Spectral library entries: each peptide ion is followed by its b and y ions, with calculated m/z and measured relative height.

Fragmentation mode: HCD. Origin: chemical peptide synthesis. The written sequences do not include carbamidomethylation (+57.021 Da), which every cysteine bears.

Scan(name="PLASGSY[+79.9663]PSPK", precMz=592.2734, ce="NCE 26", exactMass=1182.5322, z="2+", peaks=[(147.113, 3, "y1"), (211.144, 48, "b2"), (244.166, 10, "y2"), (282.181, 27, "b3"), (369.213, 8, "b4"), (426.235, 1, "b5"), (428.250, 10, "y4"), (451.686, 2, "y8²⁺"), (487.205, 4, "y9²⁺"), (543.747, 5, "y10²⁺"), (671.280, 3, "y5"), (756.296, 3, "b7"), (758.312, 6, "y6"), (815.333, 26, "y7"), (902.366, 50, "y8"), (940.381, 5, "b9"), (973.403, 100, "y9"), (1086.487, 18, "y10")])

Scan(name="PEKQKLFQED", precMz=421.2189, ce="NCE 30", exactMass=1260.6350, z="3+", peaks=[(134.045, 100, "y1"), (227.103, 25, "b2"), (263.087, 4, "y2"), (306.179, 5, "b5²⁺"), (355.198, 6, "b3"), (362.721, 10, "b6²⁺"), (436.255, 36, "b7²⁺"), (483.256, 18, "b4"), (500.285, 29, "b8²⁺"), (564.806, 12, "b9²⁺"), (611.351, 5, "b5"), (724.435, 4, "b6")])

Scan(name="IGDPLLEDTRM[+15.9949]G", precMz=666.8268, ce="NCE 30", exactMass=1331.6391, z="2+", peaks=[(171.113, 10, "b2"), (223.075, 4, "y2"), (286.140, 28, "b3"), (379.176, 3, "y3"), (383.193, 15, "b4"), (419.192, 2, "y7²⁺"), (480.223, 34, "y4"), (496.277, 26, "b5"), (524.261, 100, "y9²⁺"), (581.774, 6, "y10²⁺"), (595.250, 27, "y5"), (609.361, 15, "b6"), (724.293, 70, "y6"), (738.403, 5, "b7"), (837.377, 68, "y7"), (950.461, 20, "y8"), (1047.514, 32, "y9"), (1162.541, 4, "y10"), (1219.562, 16, "y11")])

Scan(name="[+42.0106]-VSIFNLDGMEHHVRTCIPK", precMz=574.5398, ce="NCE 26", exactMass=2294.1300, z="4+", peaks=[(147.113, 1, "y1"), (229.118, 8, "b2"), (244.166, 5, "y2"), (342.202, 4, "b3"), (488.911, 2, "y12³⁺"), (527.254, 2, "y13³⁺"), (564.948, 11, "y14³⁺"), (602.963, 22, "y15³⁺"), (638.833, 3, "y10²⁺"), (646.970, 5, "b16³⁺"), (651.986, 100, "y16³⁺"), (689.680, 10, "y17³⁺"), (704.353, 3, "y11²⁺"), (718.691, 49, "y18³⁺"), (732.864, 20, "y12²⁺"), (790.377, 32, "y13²⁺"), (846.919, 23, "y14²⁺"), (903.941, 17, "y15²⁺"), (977.475, 22, "y16²⁺")])

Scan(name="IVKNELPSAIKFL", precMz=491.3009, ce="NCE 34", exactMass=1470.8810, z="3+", peaks=[(132.102, 14, "y1"), (213.160, 40, "b2"), (279.170, 40, "y2"), (292.674, 16, "b5²⁺"), (341.255, 5, "b3"), (349.216, 4, "b6²⁺"), (388.239, 100, "y7²⁺"), (407.265, 83, "y3"), (441.258, 4, "b8²⁺"), (455.298, 15, "b4"), (520.349, 16, "y4"), (566.324, 7, "y10²⁺"), (584.340, 75, "b5"), (591.386, 13, "y5"), (630.372, 2, "y11²⁺"), (678.419, 30, "y6"), (697.424, 16, "b6"), (775.471, 38, "y7"), (952.546, 2, "b9"), (1131.641, 2, "y10")])

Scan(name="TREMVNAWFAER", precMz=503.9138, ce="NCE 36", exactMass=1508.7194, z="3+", peaks=[(175.119, 31, "y1"), (258.156, 4, "b2"), (304.162, 9, "y2"), (375.199, 37, "y3"), (387.199, 10, "b3"), (401.697, 3, "b7²⁺"), (518.239, 26, "b4"), (522.267, 100, "y4"), (617.308, 20, "b5"), (708.346, 31, "y5"), (731.350, 35, "b6"), (779.383, 13, "y6"), (802.388, 31, "b7"), (893.426, 4, "y7"), (988.467, 4, "b8")])

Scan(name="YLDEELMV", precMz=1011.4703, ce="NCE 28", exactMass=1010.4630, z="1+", peaks=[(249.127, 15, "y2"), (277.155, 36, "b2"), (392.182, 57, "b3"), (521.224, 35, "b4"), (650.267, 100, "b5"), (763.351, 59, "b6"), (894.391, 10, "b7")])

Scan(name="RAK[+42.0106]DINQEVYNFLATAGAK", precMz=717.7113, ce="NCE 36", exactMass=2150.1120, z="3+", peaks=[(147.113, 22, "y1"), (218.150, 7, "y2"), (275.171, 27, "y3"), (346.208, 26, "y4"), (370.706, 25, "b6²⁺"), (398.251, 24, "b3"), (434.735, 51, "b7²⁺"), (447.256, 31, "y5"), (499.257, 36, "b8²⁺"), (513.278, 100, "b4"), (518.293, 49, "y6"), (548.791, 7, "b9²⁺"), (626.362, 50, "b5"), (631.377, 41, "y7"), (740.405, 69, "b6"), (760.878, 10, "b12²⁺"), (778.446, 34, "y8"), (868.464, 38, "b7"), (892.489, 23, "y9"), (997.506, 88, "b8"), (1055.552, 39, "y10"), (1096.575, 21, "b9"), (1154.620, 10, "y11")])

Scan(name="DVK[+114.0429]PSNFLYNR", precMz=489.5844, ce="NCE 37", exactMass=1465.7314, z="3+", peaks=[(175.119, 39, "y1"), (215.103, 5, "b2"), (289.162, 14, "y2"), (452.225, 100, "y3"), (457.241, 17, "b3"), (565.309, 63, "y4"), (676.359, 6, "y10²⁺"), (712.378, 19, "y5"), (755.368, 4, "b6"), (826.421, 8, "y6"), (902.437, 3, "b7"), (913.453, 16, "y7"), (1010.505, 10, "y8")])